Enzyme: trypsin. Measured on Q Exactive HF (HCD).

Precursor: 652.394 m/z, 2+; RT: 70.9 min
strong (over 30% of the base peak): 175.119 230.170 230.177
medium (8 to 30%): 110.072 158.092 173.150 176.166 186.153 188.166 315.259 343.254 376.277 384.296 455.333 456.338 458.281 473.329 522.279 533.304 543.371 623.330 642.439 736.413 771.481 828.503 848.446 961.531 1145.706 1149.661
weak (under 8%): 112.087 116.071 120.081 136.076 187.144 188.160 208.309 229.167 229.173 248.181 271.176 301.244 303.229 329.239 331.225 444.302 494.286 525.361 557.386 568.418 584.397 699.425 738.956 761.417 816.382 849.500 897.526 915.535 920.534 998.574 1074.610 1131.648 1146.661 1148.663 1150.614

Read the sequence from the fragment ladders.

With a charge of 2+, the precursor at m/z 652.394 amounts to 1302.773 Da as a neutral molecule.

Start at 19.018 (water plus a proton) and follow the y series from the C-terminus:
y1 175.119: +156.101 = R
y? 533.304: +358.185 = an unresolved gap
y? 761.417: +228.113 = possibly D + L/I, or E + V, or M + P
y? 848.446: +87.029 = S
y? 961.531: +113.085 = L/I
Whole peptide (MH+) minus the last y ion: 342.25 = L/I with the terminal +229.16

b-ion series, N-terminus onward, starting at 1.007 (a proton):
b1 343.254: +342.247 = L/I with the terminal +229.16
b2 456.338: +113.084 = L/I
b3 543.371: +87.033 = S
b4 642.439: +99.068 = V
b5 771.481: +129.042 = E
b6 828.503: +57.022 = G
b7 915.535: +87.032 = S
Interval from the last b ion to the full peptide (MH+ less H2O): 370.24 = an unresolved gap

The complement of y 175.119 lies 214.13 from b 915.535: possibly L/I + T

These steps get as far as [TMT6plex]-LLSVEGS[214.13 Da]R, leaving the gaps open. L is written for L/I.

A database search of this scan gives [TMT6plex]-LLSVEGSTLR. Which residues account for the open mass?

214.13 Da is TL, whose residues add up to 214.132.
Calculated mass 1302.771 Da; observed 1302.773 Da.

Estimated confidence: high
Identified fragments: 112.087 -> imm(R-NH3), 158.092 -> y1-NH3, 175.119 -> y1, 230.170 -> whole tag, 271.176 -> y2-NH3, 315.259 -> a1, 343.254 -> b1, 456.338 -> b2, 525.361 -> b3-H2O, 533.304 -> y5, 543.371 -> b3, 642.439 -> b4, 761.417 -> y7, 771.481 -> b5, 828.503 -> b6, 848.446 -> y8, 897.526 -> b7-H2O, 915.535 -> b7, 961.531 -> y9, 998.574 -> b8-H2O